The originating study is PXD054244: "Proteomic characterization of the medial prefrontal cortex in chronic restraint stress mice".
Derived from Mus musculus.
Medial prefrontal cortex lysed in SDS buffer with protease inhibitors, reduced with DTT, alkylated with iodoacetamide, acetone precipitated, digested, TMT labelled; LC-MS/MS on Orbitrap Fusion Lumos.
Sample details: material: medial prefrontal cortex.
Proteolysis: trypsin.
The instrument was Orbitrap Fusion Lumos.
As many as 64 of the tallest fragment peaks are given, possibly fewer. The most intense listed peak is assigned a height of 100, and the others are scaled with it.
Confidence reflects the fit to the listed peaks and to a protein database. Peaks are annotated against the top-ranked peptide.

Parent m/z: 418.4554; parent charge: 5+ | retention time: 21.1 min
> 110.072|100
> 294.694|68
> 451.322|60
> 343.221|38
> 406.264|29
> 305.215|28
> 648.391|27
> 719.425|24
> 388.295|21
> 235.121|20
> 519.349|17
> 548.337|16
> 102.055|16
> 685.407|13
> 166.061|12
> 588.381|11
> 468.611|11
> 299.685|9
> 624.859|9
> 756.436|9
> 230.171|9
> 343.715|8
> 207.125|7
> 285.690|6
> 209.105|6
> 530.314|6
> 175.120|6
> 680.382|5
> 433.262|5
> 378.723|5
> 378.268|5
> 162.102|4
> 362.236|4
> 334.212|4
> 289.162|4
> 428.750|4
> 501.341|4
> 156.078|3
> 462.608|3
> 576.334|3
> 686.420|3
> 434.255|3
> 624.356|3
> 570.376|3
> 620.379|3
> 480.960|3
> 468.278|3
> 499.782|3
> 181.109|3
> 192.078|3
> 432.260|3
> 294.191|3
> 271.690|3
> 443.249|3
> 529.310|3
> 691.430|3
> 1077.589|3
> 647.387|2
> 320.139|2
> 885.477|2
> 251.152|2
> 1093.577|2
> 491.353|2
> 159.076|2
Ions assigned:
y1 +K[TMTpro] 451.322
y2 +H 588.381
y2^2+ 294.694
y3^2+ +P 343.221
y7^3+ 480.960
b1 +[TMTpro]-T 406.264
b2 +L 519.349
b3 +E 648.391
b4 +A 719.425
b5^2+ +H 428.750
b7^3+ +K[TMTpro]D 468.611
b2-H2O 501.341
a1 378.268
a2 491.353
a4 691.430
internal AH-CO 181.109
internal PH-CO 207.125
internal AH 209.105
internal PH 235.121
internal K[TMTpro]D 548.337
internal AHK[TMTpro]D 756.436
imm(E) 102.055
imm(H) 110.072
intact tag 305.215
Possible peptides:
  [TMTpro]-TLEAHK[TMTpro]DPHK[TMTpro] - very high, 99%
Molecular formula: C75[13C]21H157N19[15N]6O25
Precursor mass error: +4.6 ppm
Intensity explained: 72%
Bonds covered: 8 of 9
Precursor neutral mass: 2087.241 Da